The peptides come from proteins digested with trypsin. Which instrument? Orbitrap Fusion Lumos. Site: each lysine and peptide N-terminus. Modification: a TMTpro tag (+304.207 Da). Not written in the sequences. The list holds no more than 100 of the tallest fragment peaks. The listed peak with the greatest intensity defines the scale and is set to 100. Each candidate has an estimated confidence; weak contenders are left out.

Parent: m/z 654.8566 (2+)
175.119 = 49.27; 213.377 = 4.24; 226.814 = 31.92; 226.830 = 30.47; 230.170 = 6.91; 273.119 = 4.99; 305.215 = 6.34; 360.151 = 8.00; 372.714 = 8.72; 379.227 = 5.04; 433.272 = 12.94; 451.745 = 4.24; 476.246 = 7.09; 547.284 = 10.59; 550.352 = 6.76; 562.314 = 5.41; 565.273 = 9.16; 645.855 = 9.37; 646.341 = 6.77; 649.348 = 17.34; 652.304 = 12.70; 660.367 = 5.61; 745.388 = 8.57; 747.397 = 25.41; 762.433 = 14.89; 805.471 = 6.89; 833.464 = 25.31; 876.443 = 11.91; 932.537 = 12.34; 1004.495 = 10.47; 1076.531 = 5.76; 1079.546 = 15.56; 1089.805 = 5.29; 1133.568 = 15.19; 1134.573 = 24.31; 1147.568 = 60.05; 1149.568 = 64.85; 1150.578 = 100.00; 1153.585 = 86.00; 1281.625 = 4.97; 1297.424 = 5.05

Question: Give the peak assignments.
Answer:
| m/z | ion |
|---|---|
| 175.119 | y1 +R |
| 476.246 | y4 +VSD |
| 547.284 | y5 +A |
| 660.367 | y6 +L |
| 747.397 | y7 +S |
| 876.443 | y8 +E |
| 433.272 | b1 +Q |
| 562.314 | b2 +E |
| 649.348 | b3 +S |
| 762.433 | b4 +L |
| 833.464 | b5 +A |
| 932.537 | b6 +V |
| 273.119 | y2-NH3 |
| 360.151 | y3-NH3 |
| 805.471 | a5 |
| 645.855 | parent-H2O++ |
| 646.341 | parent-NH3++ |
| 305.215 | cleaved tag |

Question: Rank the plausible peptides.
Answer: QESLAVSDR, 0.99

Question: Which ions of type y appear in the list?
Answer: y1, y4, y5, y6, y7 and y8.

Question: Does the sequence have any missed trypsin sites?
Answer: Zero.

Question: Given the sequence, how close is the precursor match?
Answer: The calculated m/z is 654.8576, so the error is -1.5 ppm.

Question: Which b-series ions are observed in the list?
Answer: b1, b2, b3, b4, b5 and b6.